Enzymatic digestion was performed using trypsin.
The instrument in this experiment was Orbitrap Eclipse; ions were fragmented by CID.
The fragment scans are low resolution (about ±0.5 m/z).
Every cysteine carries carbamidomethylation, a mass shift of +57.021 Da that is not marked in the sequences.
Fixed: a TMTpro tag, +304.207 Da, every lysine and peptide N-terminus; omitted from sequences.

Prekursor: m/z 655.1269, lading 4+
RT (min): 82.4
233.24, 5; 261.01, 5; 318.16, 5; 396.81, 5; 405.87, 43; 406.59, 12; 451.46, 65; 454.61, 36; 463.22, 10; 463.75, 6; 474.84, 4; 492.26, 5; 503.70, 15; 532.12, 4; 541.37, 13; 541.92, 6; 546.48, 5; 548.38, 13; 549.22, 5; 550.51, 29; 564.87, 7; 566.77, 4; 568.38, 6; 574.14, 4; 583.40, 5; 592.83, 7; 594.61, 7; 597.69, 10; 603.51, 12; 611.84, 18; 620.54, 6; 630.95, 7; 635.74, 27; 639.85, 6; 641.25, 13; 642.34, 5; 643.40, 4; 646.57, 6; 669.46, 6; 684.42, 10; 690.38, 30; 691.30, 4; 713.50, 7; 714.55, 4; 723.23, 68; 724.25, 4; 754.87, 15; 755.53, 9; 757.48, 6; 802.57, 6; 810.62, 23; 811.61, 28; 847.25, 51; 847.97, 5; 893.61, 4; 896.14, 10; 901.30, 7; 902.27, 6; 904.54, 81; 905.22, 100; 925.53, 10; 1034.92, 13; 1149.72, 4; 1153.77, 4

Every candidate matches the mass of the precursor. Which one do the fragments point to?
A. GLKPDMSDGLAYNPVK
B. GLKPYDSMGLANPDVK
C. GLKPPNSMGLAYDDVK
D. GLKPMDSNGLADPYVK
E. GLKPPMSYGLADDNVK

D. Matched b and y ions: 13 for A, 6 for B, 7 for C, 19 for D and 6 for E.

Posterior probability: 0.99
Peak identities:
451.46 → y1
550.51 → y2
713.50 → y3
810.62 → y4
405.87 → y4^2+
925.53 → y5
463.22 → y5^2+
641.25 → y9^2+
684.42 → y10^2+
454.61 → b3^2+
669.46 → b7^2+
754.87 → b9^2+
811.61 → b10^2+
847.25 → b11^2+
904.54 → b12^2+
1034.92 → b14^2+
714.55 → y3 isotope